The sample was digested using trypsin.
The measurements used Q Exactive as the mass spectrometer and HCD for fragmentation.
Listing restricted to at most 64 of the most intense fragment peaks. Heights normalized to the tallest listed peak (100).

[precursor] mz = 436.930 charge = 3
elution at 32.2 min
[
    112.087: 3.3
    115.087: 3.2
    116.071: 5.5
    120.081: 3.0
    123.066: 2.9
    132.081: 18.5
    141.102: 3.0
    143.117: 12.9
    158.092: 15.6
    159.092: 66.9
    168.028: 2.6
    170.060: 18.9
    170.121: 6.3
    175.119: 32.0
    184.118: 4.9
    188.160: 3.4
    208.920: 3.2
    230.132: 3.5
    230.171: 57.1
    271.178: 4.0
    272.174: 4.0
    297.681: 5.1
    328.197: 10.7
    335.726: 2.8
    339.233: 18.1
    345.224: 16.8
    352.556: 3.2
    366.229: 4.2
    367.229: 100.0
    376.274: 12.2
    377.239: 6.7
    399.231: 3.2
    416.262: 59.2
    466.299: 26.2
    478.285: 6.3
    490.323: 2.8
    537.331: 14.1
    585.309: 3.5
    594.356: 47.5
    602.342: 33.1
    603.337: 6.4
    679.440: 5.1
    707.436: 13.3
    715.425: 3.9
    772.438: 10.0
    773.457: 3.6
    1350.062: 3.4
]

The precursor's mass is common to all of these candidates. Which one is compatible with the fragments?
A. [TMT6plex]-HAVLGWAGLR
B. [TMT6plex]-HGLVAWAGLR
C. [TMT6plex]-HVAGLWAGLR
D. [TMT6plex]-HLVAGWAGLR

Answer: C ([TMT6plex]-HVAGLWAGLR). Matched b and y ions by option: 9 for A, 9 for B, 13 for C and 7 for D.

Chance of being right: 99%
Identified fragments: 112.087 = imm. R-NH3; 158.092 = y(1)-NH3; 159.092 = imm. W; 175.119 = y(1); 184.118 = b(1)(2+); 230.171 = whole tag; 271.178 = y(2)-NH3; 297.681 = b(4)(2+); 328.197 = y(3)-NH3; 339.233 = a(1); 345.224 = y(3); 367.229 = b(1); 399.231 = y(4)-NH3; 416.262 = y(4); 466.299 = b(2); 537.331 = b(3); 585.309 = y(5)-NH3; 594.356 = b(4); 602.342 = y(5); 679.440 = a(5); 707.436 = b(5); 715.425 = y(6); 772.438 = y(7)